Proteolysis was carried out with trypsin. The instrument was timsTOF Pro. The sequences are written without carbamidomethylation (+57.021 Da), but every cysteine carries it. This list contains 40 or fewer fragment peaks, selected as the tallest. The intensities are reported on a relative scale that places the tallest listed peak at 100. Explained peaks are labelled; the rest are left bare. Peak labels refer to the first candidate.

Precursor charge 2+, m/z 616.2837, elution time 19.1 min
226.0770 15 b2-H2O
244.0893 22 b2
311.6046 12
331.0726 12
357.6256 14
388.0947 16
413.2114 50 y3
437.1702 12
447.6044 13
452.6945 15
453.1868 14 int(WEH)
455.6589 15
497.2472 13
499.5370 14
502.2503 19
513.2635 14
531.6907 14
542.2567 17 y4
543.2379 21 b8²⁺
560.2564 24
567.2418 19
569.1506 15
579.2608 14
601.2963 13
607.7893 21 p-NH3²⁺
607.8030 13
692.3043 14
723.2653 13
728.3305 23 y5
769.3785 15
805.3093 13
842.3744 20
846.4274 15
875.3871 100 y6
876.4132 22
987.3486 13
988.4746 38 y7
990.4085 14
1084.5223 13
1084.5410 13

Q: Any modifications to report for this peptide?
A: No, none.

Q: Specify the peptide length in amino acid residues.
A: Residues: 9.

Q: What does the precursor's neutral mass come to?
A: M = (m/z − 1.00728) × 2 = 1230.553 Da.

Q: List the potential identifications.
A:
- DQIFWEHEK | secure, 99%

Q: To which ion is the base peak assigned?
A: Assignment for m/z 875.3871: y6, i.e. the last 6 residues (FWEHEK), charge 1+.

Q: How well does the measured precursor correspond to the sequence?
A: Theoretical m/z = 616.2907, thus error = -11.4 ppm.

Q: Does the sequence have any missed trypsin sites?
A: None present.